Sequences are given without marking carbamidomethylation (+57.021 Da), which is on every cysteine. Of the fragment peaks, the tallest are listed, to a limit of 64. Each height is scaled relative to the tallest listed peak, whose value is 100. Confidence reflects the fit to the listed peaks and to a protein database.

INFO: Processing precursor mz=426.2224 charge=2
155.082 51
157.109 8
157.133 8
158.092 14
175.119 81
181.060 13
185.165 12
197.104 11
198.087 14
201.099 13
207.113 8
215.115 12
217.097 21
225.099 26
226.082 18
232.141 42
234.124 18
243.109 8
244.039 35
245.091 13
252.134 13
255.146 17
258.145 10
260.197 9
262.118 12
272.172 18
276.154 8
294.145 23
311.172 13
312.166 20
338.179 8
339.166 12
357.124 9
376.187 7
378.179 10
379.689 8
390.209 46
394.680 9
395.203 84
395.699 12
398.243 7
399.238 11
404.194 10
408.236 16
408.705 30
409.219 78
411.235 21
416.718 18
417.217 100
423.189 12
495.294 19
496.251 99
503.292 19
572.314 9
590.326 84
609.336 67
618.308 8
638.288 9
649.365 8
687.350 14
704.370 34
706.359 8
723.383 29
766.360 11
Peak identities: y1 +R 175.119, y2 +G 232.141, y3 +Y 395.203, y4 +T 496.251, y5 +L 609.336, y6 +N 723.383, b2 +QN 243.109, y1-H2O 157.109, y1-NH3 158.092, y3-NH3 378.179, y6-NH3 706.359, b2-H2O 225.099, b2-NH3 226.082, b3-H2O 338.179, b3-NH3 339.166, a2 215.115, precursor-H2O^2+ 417.217
Top hit: QNLTYGR
Confidence: confident, 99%
Elemental formula: C36H58N12O12
Monoisotopic mass: 850.4297 Da
Precursor error: +0.6 ppm
Share of listed intensity explained: 42%
Species: Aquifex aeolicus
Observed mass: 850.430 Da
Order not shown by the fragments: none
Likely also present: FNSLSQR, charge 2, m/z 426.22; its peaks: b2 262.118, y3 390.209, y4 503.292, y5 590.326, y6 704.370

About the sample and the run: Species of origin: Aquifex aeolicus. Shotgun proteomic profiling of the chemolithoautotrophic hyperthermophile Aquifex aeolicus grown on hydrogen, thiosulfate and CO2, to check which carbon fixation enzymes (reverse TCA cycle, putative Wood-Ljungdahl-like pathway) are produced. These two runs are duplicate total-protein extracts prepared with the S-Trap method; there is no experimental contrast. Recorded for this sample: strain: VF5; material: cells; medium: SME mineral medium with thiosulfate under H2/CO2; time: late exponential phase; extract: total protein extract (5% SDS), S-Trap digestion. Digestion of the proteins employed trypsin. Acquisition: HCD on Q Exactive.